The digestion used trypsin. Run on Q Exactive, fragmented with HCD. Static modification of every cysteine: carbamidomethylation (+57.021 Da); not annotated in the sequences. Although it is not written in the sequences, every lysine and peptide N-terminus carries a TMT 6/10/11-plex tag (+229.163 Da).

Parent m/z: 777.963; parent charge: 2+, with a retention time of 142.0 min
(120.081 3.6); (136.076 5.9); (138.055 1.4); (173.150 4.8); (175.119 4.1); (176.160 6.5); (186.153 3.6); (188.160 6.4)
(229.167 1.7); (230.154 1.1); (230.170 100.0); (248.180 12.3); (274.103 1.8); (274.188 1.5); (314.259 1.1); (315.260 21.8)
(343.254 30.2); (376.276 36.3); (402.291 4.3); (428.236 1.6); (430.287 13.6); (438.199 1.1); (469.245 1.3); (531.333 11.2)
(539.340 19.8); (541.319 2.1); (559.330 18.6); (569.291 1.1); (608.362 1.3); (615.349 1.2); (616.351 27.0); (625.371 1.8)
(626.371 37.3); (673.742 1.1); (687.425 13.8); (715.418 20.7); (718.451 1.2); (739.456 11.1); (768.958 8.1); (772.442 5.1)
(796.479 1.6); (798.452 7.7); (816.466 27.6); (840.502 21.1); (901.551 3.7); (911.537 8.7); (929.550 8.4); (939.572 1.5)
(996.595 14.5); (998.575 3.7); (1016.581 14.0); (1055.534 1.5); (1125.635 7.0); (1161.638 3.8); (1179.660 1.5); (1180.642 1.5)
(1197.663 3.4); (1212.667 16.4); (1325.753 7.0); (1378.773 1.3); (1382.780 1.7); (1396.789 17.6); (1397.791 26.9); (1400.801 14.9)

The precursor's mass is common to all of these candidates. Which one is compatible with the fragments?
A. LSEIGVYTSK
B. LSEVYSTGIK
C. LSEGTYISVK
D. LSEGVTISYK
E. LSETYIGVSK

D
The counts of b and y ions that match are 8 for A, 8 for B, 10 for C, 17 for D and 8 for E.

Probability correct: 0.99
Ions assigned: 136.076 [Y immonium] | 230.170 [cleaved tag] | 274.103 [int. SEG] | 315.260 [a1+] | 343.254 [b1+] | 376.276 [y1+] | 402.291 [a2+] | 430.287 [b2+] | 531.333 [a3+] | 539.340 [y2+] | 541.319 [b3-H2O+] | 559.330 [b3+] | 608.362 [y3-H2O+] | 616.351 [b4+] | 626.371 [y3+] | 687.425 [a5+] | 715.418 [b5+] | 739.456 [y4+] | 768.958 [p-H2O++] | 798.452 [b6-H2O+] | 816.466 [b6+] | 840.502 [y5+] | 901.551 [a7+] | 911.537 [b7-H2O+] | 929.550 [b7+] | 939.572 [y6+] | 996.595 [y7+] | 998.575 [b8-H2O+] | 1016.581 [b8+] | 1125.635 [y8+] | 1161.638 [b9-H2O+] | 1212.667 [y9+]